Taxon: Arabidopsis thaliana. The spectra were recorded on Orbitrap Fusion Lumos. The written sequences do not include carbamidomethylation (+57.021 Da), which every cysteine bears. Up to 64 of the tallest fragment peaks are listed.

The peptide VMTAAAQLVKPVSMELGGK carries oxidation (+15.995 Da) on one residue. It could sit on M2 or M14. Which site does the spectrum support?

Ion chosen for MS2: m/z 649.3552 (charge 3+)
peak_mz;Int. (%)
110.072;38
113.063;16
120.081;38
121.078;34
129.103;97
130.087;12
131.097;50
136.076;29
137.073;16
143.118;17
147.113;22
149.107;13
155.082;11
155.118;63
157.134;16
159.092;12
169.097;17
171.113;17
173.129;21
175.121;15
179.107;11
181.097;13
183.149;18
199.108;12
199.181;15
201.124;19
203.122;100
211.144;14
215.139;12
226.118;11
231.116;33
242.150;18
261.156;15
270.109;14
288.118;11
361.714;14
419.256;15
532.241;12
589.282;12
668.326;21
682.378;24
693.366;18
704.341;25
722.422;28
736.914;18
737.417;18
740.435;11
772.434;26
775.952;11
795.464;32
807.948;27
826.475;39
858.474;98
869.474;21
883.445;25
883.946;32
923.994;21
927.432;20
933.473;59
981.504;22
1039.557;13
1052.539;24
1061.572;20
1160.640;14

Fits M14, not M2: b_2 at 231.116, y_17(2+) at 858.474 and y_9 at 933.473. VMTAAAQLVKPVSM(ox)ELGGK, with M14 as the site.

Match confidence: 99%
Interpreted peaks:
147.113  y_1
261.156  y_3
933.473  y_9
1061.572  y_10
1160.640  y_11
736.914  y_14(2+)
772.434  y_15(2+)
807.948  y_16(2+)
858.474  y_17(2+)
923.994  y_18(2+)
231.116  b_2
129.103  y_1-H2O
130.087  y_1-NH3
869.474  y_9-CH4SO
740.435  y_15-CH4SO(2+)
775.952  y_16-CH4SO(2+)
826.475  y_17-CH4SO(2+)
203.122  a_2
737.417  y_14(2+) isotope